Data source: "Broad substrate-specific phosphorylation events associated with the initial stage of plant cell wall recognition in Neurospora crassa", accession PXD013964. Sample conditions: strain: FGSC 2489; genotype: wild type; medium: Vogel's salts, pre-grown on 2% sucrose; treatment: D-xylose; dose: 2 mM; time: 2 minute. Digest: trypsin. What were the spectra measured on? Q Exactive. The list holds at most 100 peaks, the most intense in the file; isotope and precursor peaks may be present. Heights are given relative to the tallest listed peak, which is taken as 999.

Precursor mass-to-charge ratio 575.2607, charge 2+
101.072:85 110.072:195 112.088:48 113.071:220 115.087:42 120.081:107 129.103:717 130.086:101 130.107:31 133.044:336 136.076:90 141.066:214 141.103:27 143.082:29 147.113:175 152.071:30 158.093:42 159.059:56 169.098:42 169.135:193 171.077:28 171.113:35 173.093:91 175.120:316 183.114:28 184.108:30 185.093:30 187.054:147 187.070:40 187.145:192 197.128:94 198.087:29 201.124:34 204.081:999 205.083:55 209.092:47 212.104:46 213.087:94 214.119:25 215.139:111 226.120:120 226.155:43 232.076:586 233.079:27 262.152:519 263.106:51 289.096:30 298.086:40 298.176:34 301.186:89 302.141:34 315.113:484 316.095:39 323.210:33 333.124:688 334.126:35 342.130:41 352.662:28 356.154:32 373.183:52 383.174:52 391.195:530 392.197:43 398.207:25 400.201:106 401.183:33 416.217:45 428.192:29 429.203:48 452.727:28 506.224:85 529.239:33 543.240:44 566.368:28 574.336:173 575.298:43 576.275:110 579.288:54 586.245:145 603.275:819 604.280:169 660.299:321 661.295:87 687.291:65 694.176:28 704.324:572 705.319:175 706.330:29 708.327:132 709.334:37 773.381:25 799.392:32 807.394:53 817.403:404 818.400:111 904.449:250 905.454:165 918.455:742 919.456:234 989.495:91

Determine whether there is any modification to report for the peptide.
Yes; carbamidomethylation on C1.

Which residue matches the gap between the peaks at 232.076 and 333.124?
Difference 101.048, in line with threonine (T) (residue mass 101.048).

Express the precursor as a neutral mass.
The calculation (m/z − 1.00728) × 2 returns 1148.507 Da.

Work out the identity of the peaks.
y(1)+ at 175.120, y(2)+ at 262.152, y(3)+ at 391.195, y(4)+ at 506.224, y(5)+ at 603.275, y(5)++ at 302.141, y(6)+ at 704.324, y(6)++ at 352.662, y(7)+ at 817.403, y(8)+ at 918.455, y(9)+ at 989.495, b(2)+ at 232.076, b(3)+ at 333.124, y(1)-NH3+ at 158.093, y(3)-H2O+ at 373.183, y(5)-NH3+ at 586.245, y(6)-NH3+ at 687.291, y(7)-H2O+ at 799.392, y(7)-H2O++ at 400.201, b(3)-H2O+ at 315.113, a(1)+ at 133.044, a(2)+ at 204.081, internal-AT at 173.093, internal-PD-CO at 185.093, internal-TI-CO at 187.145, internal-TI-H2O at 197.128, internal-PD at 213.087, internal-TI at 215.139, internal-PDE at 342.130, R-NH3 immonium at 112.088, a(2)+ 13C at 205.083, b(2)+ 13C at 233.079, b(3)+ 13C at 334.126, y(3)+ 13C at 392.197, y(5)+ 13C at 604.280, y(7)+ 13C at 818.400, y(8)+ 13C at 919.456

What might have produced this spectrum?
#1 C[Carbamidomethyl]ATITPDESR (0.99)

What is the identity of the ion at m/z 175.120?
That peak, m/z 175.120, is y(1)+: the last residue (R), charge 1+.

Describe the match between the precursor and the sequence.
Using the theoretical m/z of 575.2639, one obtains an error of -5.5 ppm.

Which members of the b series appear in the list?
b2 and b3.